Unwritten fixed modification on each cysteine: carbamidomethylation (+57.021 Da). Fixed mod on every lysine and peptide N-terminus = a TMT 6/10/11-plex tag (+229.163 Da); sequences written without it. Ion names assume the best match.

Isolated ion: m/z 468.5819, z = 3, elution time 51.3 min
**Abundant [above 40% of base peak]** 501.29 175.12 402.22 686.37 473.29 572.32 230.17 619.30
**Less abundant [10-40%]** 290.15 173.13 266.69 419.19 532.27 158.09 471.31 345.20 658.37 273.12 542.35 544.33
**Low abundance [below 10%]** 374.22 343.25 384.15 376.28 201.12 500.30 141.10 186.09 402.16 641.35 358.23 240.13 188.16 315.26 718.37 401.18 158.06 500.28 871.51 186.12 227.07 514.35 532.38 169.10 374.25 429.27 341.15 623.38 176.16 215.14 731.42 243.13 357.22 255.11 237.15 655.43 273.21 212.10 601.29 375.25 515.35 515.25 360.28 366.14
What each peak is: 175.12: y1+; 290.15: y2+; 419.19: y3+; 532.27: y4+; 619.30: y5+; 718.37: y6+; 345.20: b1+; 402.22: b2+; 501.29: b3+; 572.32: b4+; 686.37: b5+; 158.09: y1-NH3+; 273.12: y2-NH3+; 401.18: y3-H2O+; 402.16: y3-NH3+; 515.25: y4-NH3+; 601.29: y5-H2O+; 374.22: a2+; 473.29: a3+; 544.33: a4+; 658.37: a5+; 173.13: SI-CO internal; 186.09: AN internal; 201.12: SI internal; 215.14: IE-CO internal; 243.13: IE internal; 230.17: cleaved tag
Call: DGVANVSIEDR (prob. 0.99)
Mods: only the fixed ones; Chemical formula: C55[13C]4H99N16[15N]O22; Calculated mass: 1402.7255 Da; Precursor error: -1.2 ppm; Explained intensity: 77%; Bond coverage: 10 of 10; Residues the ladder does not order: none

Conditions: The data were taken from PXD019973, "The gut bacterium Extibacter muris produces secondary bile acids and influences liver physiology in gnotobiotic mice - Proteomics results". The sample was sourced from Mus musculus. Protease used: trypsin. Instrument used: Q Exactive HF.